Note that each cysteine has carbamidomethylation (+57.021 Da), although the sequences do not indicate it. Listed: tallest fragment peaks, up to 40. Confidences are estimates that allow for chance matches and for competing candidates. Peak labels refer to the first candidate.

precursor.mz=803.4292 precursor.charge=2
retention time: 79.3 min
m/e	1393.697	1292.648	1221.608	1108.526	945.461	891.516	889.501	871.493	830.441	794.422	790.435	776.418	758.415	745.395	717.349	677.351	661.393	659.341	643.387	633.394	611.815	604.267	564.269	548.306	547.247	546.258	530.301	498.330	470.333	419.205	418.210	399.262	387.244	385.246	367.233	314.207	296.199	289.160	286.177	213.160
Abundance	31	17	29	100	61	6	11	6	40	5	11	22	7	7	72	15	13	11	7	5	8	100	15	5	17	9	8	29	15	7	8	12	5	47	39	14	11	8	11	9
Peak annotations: {"y2": 289.160, "y3": 418.210, "y4": 547.247, "y5": 604.267, "y6": 717.349, "y7": 830.441, "y8": 945.461, "y9": 1108.526, "y10": 1221.608, "y11": 1292.648, "y12": 1393.697, "b2": 213.160, "b3": 314.207, "b4": 385.246, "b5": 498.330, "b6": 661.393, "b7": 776.418, "b8": 889.501, "y9-NH3 2+": 546.258, "b3-H2O": 296.199, "b4-H2O": 367.233, "b6-H2O": 643.387, "b7-H2O": 758.415, "b8-H2O": 871.493, "a5": 470.333, "a6": 633.394, "prec-H2O 2+": 794.422, "internal-ITA": 286.177, "internal-ITAI": 399.262}
Match: VITAIYDLLGEENR
ID confidence: very strong, 99%
Mods: none
Calculated mass: 1604.8410 Da
Precursor error: +1.8 ppm
Intensity explained: 89%
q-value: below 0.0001
Observed mass: 1604.844 Da
Order not shown by the fragments: V1-I2, N13-R14

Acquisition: Sample source (organism): Adineta vaga. Conditions of this sample: material: whole animal soluble protein extract. The sample was digested using trypsin. Recorded on timsTOF Pro.